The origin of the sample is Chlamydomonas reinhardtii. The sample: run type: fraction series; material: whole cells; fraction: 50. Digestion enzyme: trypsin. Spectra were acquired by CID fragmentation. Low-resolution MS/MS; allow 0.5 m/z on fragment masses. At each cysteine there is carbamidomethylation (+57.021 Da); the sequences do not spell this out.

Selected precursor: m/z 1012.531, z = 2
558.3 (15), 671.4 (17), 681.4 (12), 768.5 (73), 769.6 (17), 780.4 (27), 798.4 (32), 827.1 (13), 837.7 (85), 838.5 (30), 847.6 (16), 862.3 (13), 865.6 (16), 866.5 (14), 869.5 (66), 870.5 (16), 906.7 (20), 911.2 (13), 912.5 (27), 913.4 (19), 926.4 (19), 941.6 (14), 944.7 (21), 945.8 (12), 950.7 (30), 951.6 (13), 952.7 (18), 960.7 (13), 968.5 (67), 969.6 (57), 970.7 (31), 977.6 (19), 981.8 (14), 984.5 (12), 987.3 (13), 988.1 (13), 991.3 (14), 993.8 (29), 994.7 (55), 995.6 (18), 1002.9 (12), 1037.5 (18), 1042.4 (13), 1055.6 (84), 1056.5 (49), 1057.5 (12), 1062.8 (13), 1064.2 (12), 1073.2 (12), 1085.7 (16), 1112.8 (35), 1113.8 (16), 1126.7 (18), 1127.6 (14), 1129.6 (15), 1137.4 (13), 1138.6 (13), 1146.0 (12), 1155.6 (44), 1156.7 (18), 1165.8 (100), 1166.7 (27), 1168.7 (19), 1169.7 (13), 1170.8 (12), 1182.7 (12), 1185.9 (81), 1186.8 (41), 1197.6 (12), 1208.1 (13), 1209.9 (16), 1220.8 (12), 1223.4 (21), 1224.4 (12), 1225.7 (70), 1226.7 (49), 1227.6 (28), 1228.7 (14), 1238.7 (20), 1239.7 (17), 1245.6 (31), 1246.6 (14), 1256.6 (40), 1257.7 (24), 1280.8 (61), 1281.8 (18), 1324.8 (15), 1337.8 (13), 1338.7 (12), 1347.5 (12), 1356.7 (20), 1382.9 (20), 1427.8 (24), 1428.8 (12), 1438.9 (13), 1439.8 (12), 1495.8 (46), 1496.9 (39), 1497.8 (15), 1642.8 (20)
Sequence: ANVAAAVAEDGWTPLQLAAR [99%]
Modified residues: none
Molecular formula: C89H142N26O28
Calculated mass: 2023.0487 Da
Bonds covered: 8 of 19
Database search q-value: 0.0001
Organism: Chlamydomonas reinhardtii
Measured neutral mass: 2023.047 Da
Residues the ladder does not order: A1-V7, E9-D10, Q16-R20
Fragment annotation: y5 558.3, y6 671.4, y7 768.5, y7 isotope 769.6, b9-NH3 780.4, y8 869.5, y8 isotope 870.5, b10 912.5, b10 isotope 913.4, y9 1055.6, y9 isotope 1056.5, y10 1112.8, y10 isotope 1113.8, b12 1155.6, b12 isotope 1156.7, b13-H2O 1238.7, b13-H2O isotope 1239.7, b13 1256.6, b13 isotope 1257.7, y12 1356.7, y13 1427.8, y13 isotope 1428.8